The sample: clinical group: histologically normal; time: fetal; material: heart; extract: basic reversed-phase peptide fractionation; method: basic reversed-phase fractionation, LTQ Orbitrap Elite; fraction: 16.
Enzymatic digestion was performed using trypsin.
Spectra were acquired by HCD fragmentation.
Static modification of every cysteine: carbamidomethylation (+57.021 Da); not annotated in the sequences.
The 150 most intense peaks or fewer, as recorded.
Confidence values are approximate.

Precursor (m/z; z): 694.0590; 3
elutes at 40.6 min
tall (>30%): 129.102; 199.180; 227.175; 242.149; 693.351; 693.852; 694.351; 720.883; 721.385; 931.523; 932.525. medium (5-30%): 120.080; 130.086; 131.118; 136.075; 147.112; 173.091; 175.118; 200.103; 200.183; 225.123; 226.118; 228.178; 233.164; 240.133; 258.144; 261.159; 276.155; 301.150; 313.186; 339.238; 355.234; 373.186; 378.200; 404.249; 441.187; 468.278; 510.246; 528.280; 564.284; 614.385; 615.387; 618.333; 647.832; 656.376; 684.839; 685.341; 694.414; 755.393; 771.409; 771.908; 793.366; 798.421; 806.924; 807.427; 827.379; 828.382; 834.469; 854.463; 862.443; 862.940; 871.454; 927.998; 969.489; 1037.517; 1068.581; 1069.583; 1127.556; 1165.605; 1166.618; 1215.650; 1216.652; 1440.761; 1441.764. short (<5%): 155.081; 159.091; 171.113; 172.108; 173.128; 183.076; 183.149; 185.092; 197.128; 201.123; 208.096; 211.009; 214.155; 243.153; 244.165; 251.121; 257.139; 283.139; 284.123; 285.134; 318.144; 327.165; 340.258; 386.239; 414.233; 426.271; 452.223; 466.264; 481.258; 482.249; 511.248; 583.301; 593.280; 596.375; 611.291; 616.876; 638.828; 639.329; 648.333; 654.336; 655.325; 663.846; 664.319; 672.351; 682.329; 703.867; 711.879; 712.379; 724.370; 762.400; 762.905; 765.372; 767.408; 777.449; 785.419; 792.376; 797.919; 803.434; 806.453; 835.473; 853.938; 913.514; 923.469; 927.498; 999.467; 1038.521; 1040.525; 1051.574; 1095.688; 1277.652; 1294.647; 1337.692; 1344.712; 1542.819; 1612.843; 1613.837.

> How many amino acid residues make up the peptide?
It contains 18 residues.

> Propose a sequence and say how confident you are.
LLLQATPQFHPGYPLKEK (99%)

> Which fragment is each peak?
147.112 [y1] | 276.155 [y2] | 404.249 [y3] | 614.385 [y5] | 777.449 [y6] | 834.469 [y7] | 931.523 [y8] | 466.264 [y8 2+] | 1068.581 [y9] | 1215.650 [y10] | 672.351 [y11 2+] | 1440.761 [y12] | 720.883 [y12 2+] | 771.409 [y13 2+] | 1612.843 [y14] | 806.924 [y14 2+] | 927.498 [y16 2+] | 227.175 [b2] | 340.258 [b3] | 129.102 [y1-H2O] | 130.086 [y1-NH3] | 258.144 [y2-H2O] | 386.239 [y3-H2O] | 596.375 [y5-H2O] | 913.514 [y8-H2O] | 663.846 [y11-NH3 2+] | 711.879 [y12-H2O 2+] | 762.400 [y13-H2O 2+] | 797.919 [y14-H2O 2+] | 862.443 [y15-NH3 2+] | 199.180 [a2] | 155.081 [internal-PG] | 172.108 [internal-QA-CO] | 173.091 [internal-AT] | 200.103 [internal-QA] | 214.155 [internal-LQ-CO] | 226.118 [internal-PQ] | 242.149 [internal-LQ] | 257.139 [internal-FH-CO] | 283.139 [internal-QAT-H2O] | 285.134 [internal-FH] | 301.150 [internal-QAT] | 313.186 [internal-LQA] | 318.144 [internal-PGY] | 327.165 [internal-TPQ] | 339.238 [internal-PLK] | 355.234 [internal-LLQ] | 373.186 [internal-PQF] | 414.233 [internal-LQAT] | 426.271 [internal-LLQA] | 468.278 [internal-PLKE] | 510.246 [internal-PQFH] | 528.280 [internal-PGYPL] | 656.376 [internal-PGYPLK] | 664.319 [internal-PQFHPG] | 120.080 [immonium F] | 136.075 [immonium Y] | 200.183 [a2 M+1] | 228.178 [b2 M+1] | 243.153 [internal-LQ M+1] | 511.248 [internal-PQFH M+1] | 615.387 [y5 M+1] | 712.379 [y12-H2O 2+ M+1] | 721.385 [y12 2+ M+1] | 762.905 [y13-H2O 2+ M+1] | 771.908 [y13 2+ M+1] | 807.427 [y14 2+ M+1] | 835.473 [y7 M+1] | 862.940 [y15-NH3 2+ M+1] | 927.998 [y16 2+ M+1] | 932.525 [y8 M+1] | 1069.583 [y9 M+1] | 1216.652 [y10 M+1] | 1441.764 [y12 M+1] | 1613.837 [y14 M+1]

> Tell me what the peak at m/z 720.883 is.
The peak at m/z 720.883 is y12 2+: the last 12 residues (PQFHPGYPLKEK), charge 2+.

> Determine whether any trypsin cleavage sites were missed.
1, namely after K16.

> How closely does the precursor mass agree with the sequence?
Calculated m/z: 694.0578; error: +1.7 ppm.

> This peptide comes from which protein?
Titin (TTN, Q8WZ42), residues 31547 to 31564.